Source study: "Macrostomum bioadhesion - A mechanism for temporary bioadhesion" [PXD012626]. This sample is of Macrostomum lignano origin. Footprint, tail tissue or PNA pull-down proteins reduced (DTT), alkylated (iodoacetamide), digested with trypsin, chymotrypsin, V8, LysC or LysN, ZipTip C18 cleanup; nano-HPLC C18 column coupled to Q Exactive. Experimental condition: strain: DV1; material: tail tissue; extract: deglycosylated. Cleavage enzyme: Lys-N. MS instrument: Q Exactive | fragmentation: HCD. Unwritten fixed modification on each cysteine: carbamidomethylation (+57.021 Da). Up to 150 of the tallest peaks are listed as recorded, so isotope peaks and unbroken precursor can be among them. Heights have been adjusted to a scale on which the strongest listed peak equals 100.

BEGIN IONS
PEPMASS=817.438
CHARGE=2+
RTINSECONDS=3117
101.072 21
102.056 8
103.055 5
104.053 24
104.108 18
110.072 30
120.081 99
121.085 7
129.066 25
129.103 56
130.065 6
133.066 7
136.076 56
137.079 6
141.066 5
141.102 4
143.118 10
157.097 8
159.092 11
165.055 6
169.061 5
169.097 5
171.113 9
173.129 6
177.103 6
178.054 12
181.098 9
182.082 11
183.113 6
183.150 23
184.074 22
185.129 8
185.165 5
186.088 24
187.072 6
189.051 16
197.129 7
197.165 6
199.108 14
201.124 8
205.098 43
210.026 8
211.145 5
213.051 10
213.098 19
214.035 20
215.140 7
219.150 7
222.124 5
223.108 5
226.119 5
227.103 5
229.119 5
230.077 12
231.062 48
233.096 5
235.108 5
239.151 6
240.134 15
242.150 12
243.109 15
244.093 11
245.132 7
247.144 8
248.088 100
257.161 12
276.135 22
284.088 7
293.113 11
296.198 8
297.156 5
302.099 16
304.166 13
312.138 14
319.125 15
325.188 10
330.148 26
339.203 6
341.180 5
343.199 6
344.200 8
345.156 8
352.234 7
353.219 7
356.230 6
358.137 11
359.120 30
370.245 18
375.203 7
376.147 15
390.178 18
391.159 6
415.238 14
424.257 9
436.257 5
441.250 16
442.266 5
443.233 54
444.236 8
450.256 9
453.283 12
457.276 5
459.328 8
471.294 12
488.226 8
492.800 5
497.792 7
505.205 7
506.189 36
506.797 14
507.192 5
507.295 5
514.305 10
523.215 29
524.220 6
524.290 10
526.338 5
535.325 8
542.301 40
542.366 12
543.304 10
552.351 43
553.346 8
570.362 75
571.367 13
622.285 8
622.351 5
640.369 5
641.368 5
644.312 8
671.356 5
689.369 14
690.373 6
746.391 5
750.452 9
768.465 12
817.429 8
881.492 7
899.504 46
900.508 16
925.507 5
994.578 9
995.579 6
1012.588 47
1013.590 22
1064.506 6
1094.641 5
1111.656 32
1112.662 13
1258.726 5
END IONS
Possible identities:
1) KQLTVPTMLVFGAND: 99%
Modified residues: none | Formula: C73H120N18O22S | Share of listed intensity explained: 69% | Bonds covered: 11 of 14 | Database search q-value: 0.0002 | Residues the ladder does not order: K1-Q2, P6-T7, N14-D15
Fragment annotation: 101.07 (immonium Q); 104.05 (immonium M); 120.08 (immonium F); 121.09 (immonium F 13C); 129.07 (int GA); 171.11 (int PT-CO); 173.13 (int TV-CO); 177.10 (int FG-CO); 181.10 (int PT-H2O); 183.11 (int TV-H2O); 186.09 (int AN); 197.13 (int VP); 199.11 (int PT); 201.12 (int TV); 205.10 (int FG); 215.14 (int LT); 219.15 (int VF-CO); 230.08 (y2-H2O); 231.06 (y2-NH3); 233.10 (int TM); 239.15 (b2-H2O); 240.13 (b2-NH3); 242.15 (int QL); 243.11 (int GAN); 245.13 (int ML); 247.14 (int VF); 248.09 (y2); 257.16 (b2); 276.14 (int FGA); 302.10 (y3-NH3); 304.17 (int VFG); 312.14 (int PTM-H2O); 319.13 (y3); 325.19 (int QLT-H2O); 330.15 (int PTM); 343.20 (int QLT); 344.20 (int MLV); 352.23 (b3-H2O); 353.22 (b3-NH3); 358.14 (y4-H2O); 359.12 (y4-NH3); 370.25 (b3); 375.20 (int VFGA); 376.15 (y4); 390.18 (int FGAN); 441.25 (b8-H2O 2+); 442.27 (int QLTV); 443.23 (int PTML); 444.24 (int PTML 13C); 450.26 (b8 2+); 453.28 (b4-H2O); 471.29 (b4); 497.79 (b9-H2O 2+); 505.21 (y5-H2O); 506.19 (y5-NH3); 506.80 (b9 2+); 507.19 (y5-NH3 13C); 507.30 (b9 2+ 13C); 523.22 (y5); 524.22 (y5 13C); 542.30 (int PTMLV); 542.37 (a5); 543.30 (int PTMLV 13C); 552.35 (b5-H2O); 570.36 (b5); 571.37 (b5 13C); 622.29 (y6); 689.37 (int PTMLVF); 690.37 (int PTMLVF 13C); 750.45 (b7-H2O); 768.47 (b7); 881.49 (b8-H2O); 899.50 (b8); 900.51 (b8 13C); 994.58 (b9-H2O); 995.58 (b9-H2O 13C); 1012.59 (b9); 1013.59 (b9 13C); 1064.51 (y10); 1111.66 (b10); 1112.66 (b10 13C); 1258.73 (b11)